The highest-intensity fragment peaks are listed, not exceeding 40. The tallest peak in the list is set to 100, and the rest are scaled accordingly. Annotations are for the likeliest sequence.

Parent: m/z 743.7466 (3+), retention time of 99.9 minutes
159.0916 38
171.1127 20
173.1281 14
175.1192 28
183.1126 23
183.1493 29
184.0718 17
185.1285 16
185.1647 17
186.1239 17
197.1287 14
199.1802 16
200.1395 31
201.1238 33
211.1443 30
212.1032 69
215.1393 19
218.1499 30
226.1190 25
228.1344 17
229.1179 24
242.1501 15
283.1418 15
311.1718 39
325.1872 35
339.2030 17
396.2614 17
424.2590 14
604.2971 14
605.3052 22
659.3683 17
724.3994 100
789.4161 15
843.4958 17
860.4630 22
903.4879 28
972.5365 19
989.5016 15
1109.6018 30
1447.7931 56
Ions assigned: {"218.1499": "y2", "659.3683": "y6", "843.4958": "y8", "972.5365": "y9", "1109.6018": "y10", "1447.7931": "y13", "724.3994": "y13 2+", "903.4879": "y17 2+", "211.1443": "b2", "325.1872": "b3", "424.2590": "b4", "200.1395": "y2-H2O", "201.1238": "y2-NH3", "183.1493": "a2", "396.2614": "a4", "185.1285": "AI internal", "212.1032": "PN internal", "226.1190": "PQ internal", "242.1501": "QL internal", "311.1718": "PNV internal", "339.2030": "IPQ internal", "605.3052": "PQLHE internal"}
Potential peptides:
  LPNVSASIPQLHEAIAELQAK, very likely, 90%
Modifications: none
Formula: C99H165N27O31
Calculated monoisotopic mass: 2228.2165 Da
Explained intensity: 67%
Taxon: Phaeocystis antarctica
Precursor neutral mass: 2228.218 Da
Residues the ladder does not order: L1-P2, S5-I8, P9-L11, A14-I15, A16-Q19, A20-K21

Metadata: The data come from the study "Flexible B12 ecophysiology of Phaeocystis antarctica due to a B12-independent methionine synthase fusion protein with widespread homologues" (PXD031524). The sample comes from Phaeocystis antarctica. enzyme=trypsin. Note that the instrument was Q Exactive.